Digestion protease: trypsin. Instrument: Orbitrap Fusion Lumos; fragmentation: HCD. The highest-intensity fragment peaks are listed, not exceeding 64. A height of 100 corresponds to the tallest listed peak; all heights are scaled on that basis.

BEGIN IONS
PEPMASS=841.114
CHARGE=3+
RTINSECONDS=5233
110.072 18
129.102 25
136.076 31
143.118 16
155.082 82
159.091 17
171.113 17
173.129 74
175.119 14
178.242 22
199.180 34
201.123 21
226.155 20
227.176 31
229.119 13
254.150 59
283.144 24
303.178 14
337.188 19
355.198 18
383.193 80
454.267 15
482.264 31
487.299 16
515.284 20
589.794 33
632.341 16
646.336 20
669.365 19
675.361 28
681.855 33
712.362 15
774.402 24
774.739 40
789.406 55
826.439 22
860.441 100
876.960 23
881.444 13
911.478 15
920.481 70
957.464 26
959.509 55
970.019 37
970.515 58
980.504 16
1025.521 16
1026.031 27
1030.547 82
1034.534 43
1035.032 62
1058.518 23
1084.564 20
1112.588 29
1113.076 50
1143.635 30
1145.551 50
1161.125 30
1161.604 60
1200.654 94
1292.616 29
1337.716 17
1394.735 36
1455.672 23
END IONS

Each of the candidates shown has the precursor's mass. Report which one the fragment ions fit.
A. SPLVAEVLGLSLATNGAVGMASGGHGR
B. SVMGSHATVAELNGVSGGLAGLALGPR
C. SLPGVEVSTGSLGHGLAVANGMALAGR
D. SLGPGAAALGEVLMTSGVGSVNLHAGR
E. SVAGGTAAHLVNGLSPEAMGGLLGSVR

C fits best.

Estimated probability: 99%
Annotation:
110.072  imm(H)
143.118  int(LG-CO)
155.082  int(PG)
171.113  int(LG)
173.129  a2
175.119  y1
201.123  b2
229.119  int(VE)
254.150  int(PGV)
303.178  y3
337.188  b4-H2O
355.198  b4
383.193  int(PGVE)
454.267  b5
482.264  int(PGVEV)
487.299  y5
669.365  y14^2+
675.361  y7
774.402  y25^3+
774.739  y25^3+ isotope
789.406  y8
826.439  y18^2+
860.441  y9
876.960  y19^2+
911.478  y20-H2O^2+
920.481  y20^2+
959.509  y10
970.019  y21^2+
970.515  y21^2+ isotope
1025.521  y22-H2O^2+
1026.031  y22-NH3^2+
1030.547  y11
1034.534  y22^2+
1035.032  y22^2+ isotope
1112.588  y24^2+
1143.635  y12
1200.654  y13
1337.716  y14
1394.735  y15